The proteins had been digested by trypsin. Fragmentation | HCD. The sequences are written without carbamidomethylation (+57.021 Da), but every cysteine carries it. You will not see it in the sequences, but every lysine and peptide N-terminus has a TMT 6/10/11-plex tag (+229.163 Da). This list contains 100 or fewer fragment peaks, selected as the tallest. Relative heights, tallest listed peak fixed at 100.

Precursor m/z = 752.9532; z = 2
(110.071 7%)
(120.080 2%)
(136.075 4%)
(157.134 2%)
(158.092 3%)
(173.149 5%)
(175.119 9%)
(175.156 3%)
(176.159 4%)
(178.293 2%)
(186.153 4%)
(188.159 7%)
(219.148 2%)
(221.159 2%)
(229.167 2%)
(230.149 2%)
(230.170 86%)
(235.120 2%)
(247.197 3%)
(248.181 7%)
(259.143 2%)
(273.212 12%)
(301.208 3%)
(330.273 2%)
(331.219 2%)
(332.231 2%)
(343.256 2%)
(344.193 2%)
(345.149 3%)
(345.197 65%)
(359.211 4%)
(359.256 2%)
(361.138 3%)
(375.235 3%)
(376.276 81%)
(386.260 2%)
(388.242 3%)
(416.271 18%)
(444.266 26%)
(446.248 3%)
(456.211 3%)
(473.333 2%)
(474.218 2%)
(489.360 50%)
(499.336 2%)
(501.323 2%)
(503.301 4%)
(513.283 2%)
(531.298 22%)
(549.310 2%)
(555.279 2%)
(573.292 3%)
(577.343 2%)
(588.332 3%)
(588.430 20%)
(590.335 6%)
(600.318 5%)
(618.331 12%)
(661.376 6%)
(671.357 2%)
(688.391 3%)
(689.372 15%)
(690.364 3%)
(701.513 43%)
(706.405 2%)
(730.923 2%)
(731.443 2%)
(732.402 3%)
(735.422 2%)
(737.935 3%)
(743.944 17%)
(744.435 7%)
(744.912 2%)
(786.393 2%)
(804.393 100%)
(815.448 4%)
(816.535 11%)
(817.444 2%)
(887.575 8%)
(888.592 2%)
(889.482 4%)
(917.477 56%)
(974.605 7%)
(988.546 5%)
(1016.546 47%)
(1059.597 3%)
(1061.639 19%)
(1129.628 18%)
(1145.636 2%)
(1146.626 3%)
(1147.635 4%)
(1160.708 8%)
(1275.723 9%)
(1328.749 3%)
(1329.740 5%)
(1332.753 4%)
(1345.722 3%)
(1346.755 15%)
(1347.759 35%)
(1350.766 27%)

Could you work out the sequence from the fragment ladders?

With a charge of 2+, the precursor at m/z 752.9532 amounts to 1503.892 Da as a neutral molecule.

y ladder, read from the C-terminal end, beginning with water plus a proton (19.018):
y1 376.276: +357.258 = K(+229.16)
y2 489.360: +113.084 = L/I
y3 588.430: +99.070 = V
y4 701.513: +113.083 = L/I
y5 816.535: +115.022 = D
y6 887.575: +71.040 = A
y7 974.605: +87.030 = S
y8 1061.639: +87.034 = S
y9 1160.708: +99.069 = V
The last y ion falls 344.19 short of MH+, which corresponds to D with the terminal +229.16

b-ion series, N-terminus onward, starting at 1.007 (a proton):
b1 345.197: +344.190 = D with the terminal +229.16
b2 444.266: +99.069 = V
b3 531.298: +87.032 = S
b4 618.331: +87.033 = S
b5 689.372: +71.041 = A
b6 804.393: +115.021 = D
b7 917.477: +113.084 = L/I
b8 1016.546: +99.069 = V
b9 1129.628: +113.082 = L/I
Remainder from the last b ion to MH+ minus water: 357.26 = K(+229.16)

The peptide comes out as DVSSADLVIK, calculated mass 1503.891 Da. The ladders do not distinguish L from I.

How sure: 99%
Marked peaks: {"b(6)": 804.393, "cleaved tag": 230.170, "y(1)": 376.276, "b(1)": 345.197, "b(7)": 917.477, "y(2)": 489.360, "b(8)": 1016.546, "y(4)": 701.513, "b(2)": 444.266, "b(3)": 531.298, "y(3)": 588.430, "y(8)": 1061.639, "a(2)": 416.271, "b(9)": 1129.628, "p-H2O(2+)": 743.944, "b(5)": 689.372, "b(4)": 618.331, "y(5)": 816.535, "y(6)": 887.575, "y(9)": 1160.708, "y(7)": 974.605, "p-NH3(2+)": 744.435, "a(4)": 590.335, "a(5)": 661.376, "b(4)-H2O": 600.318, "a(8)": 988.546, "a(3)": 503.301, "a(7)": 889.482, "int SSAD": 361.138, "b(5)-H2O": 671.357, "b(3)-H2O": 513.283}